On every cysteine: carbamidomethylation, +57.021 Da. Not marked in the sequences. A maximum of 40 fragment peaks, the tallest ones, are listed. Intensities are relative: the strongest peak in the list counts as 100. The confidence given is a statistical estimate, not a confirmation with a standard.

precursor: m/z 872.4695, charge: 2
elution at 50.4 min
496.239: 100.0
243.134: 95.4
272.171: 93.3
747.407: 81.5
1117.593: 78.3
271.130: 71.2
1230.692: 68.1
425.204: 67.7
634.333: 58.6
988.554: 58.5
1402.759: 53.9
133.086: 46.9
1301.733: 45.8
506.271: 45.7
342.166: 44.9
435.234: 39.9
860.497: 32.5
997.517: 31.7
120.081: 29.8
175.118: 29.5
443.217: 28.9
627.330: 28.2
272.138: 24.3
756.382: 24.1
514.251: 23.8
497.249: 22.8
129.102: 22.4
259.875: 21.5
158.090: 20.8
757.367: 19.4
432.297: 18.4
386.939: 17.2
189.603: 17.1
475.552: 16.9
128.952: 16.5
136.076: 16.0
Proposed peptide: [+42.0106]-DLATALEQLLQAYPR
Posterior probability: 85%
Competing matches: -
Chemical formula: C78H126N20O25
Calculated monoisotopic mass: 1742.9203 Da
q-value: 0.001
Protein's organism: Homo sapiens
Explained peaks:
- 136.076: imm(Y)
- 158.090: y1-NH3+
- 175.118: y1+
- 243.134: a2+
- 271.130: b2+
- 272.171: y2+
- 342.166: b3+
- 425.204: b4-H2O+
- 435.234: y3+
- 443.217: b4+
- 496.239: b5-H2O+
- 506.271: y4+
- 514.251: b5+
- 627.330: b6+
- 634.333: y5+
- 747.407: y6+
- 756.382: b7+
- 860.497: y7+
- 988.554: y8+
- 997.517: b9+
- 1117.593: y9+
- 1230.692: y10+
- 1301.733: y11+
- 1402.759: y12+

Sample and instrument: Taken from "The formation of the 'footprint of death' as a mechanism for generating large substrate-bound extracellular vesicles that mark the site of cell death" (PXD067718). Taxonomy: Homo sapiens. The sample: strain: A431; treatment: BH3-mimetic cocktail (ABT-737 plus S63845); dose: 2.5 µM ABT-737, 0.5 µM S63845. Proteins were subjected to digestion with trypsin. Recorded with HCD fragmentation (instrument: Orbitrap Eclipse).